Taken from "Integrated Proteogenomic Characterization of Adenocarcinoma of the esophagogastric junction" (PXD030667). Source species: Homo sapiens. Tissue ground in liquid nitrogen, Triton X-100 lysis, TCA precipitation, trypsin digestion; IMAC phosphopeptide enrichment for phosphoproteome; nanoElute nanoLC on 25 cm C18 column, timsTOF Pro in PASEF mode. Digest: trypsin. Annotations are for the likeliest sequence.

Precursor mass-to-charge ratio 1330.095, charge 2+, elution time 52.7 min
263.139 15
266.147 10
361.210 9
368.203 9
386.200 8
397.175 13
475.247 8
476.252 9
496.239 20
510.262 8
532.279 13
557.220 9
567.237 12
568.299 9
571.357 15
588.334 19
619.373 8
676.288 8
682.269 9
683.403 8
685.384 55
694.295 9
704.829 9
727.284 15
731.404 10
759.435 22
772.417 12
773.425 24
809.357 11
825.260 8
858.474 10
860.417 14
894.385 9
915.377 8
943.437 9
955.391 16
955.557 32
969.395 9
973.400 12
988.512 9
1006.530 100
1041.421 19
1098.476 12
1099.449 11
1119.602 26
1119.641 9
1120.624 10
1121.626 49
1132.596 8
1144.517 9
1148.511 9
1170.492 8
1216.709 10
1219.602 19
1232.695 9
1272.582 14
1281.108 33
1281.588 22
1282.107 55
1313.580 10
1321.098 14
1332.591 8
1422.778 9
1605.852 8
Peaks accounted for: 361.21 y3 +VDK | 475.25 y4 +N | 588.33 y5 +I | 685.38 y6 +P | 772.42 y7 +S | 1006.53 y9 +PH | 1119.60 y10 +L | 1232.70 y11 +I | 825.26 b7 | 988.51 y9-H2O | 397.18 b4-NH3 | 727.28 b7-H3PO4 | 1281.11 precursor-H3PO4++ | 1321.10 precursor-H2O++
Best hit: IGNEES(+79.97)DLEEAC(+57.02)ILPHSPINVDK, probability 0.90
PTMs: phosphorylation on S6 and carbamidomethylation on C12; Chemical formula: C109H176N29O44PS; Calculated monoisotopic mass: 2658.1884 Da; Cleavages seen: 9 of 22; Order not fixed by the main ion series: I1-D7, L8-C12, P15-H16, V21-K23